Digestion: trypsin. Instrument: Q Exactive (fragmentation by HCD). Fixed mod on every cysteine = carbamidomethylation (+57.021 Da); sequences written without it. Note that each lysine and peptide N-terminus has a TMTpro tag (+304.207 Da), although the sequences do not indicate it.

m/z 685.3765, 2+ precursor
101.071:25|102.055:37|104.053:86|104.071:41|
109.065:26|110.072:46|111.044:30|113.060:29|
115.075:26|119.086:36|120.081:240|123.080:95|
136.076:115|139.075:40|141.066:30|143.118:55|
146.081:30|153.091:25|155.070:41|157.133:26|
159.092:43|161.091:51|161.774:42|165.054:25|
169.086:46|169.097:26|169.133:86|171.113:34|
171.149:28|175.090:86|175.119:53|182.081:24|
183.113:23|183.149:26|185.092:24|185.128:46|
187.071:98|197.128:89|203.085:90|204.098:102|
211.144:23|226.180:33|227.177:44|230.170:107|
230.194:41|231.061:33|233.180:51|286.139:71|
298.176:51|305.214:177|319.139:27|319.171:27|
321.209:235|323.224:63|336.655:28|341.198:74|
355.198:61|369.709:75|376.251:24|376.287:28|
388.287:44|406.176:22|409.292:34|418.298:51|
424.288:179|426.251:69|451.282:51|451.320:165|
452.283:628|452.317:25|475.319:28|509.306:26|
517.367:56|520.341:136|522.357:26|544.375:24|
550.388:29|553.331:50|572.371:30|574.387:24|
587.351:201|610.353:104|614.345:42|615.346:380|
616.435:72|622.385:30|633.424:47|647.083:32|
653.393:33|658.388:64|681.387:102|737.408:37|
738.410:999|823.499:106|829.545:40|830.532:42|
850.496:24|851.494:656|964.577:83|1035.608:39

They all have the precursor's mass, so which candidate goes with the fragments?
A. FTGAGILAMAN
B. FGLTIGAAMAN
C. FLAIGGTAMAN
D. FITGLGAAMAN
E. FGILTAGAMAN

The answer is FTGAGILAMAN, option A. Totals of matched b and y ions: 10 for A, 7 for B, 5 for C, 5 for D and 7 for E.

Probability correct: 0.99
Marked peaks: {"immonium M": 104.053, "immonium F": 120.081, "int. GI-CO": 143.118, "int. LA-CO": 157.133, "int. GI": 171.113, "int. AM-CO": 175.090, "int. LA": 185.128, "y2-NH3": 187.071, "int. AM": 203.085, "y2": 204.098, "int. IL": 227.177, "whole tag": 305.214, "y4": 406.176, "a1": 424.288, "b1": 452.283, "b2": 553.331, "b3": 610.353, "a4": 653.393, "b4": 681.387, "b5": 738.410, "a6": 823.499, "b6": 851.494, "b7": 964.577, "b8": 1035.608}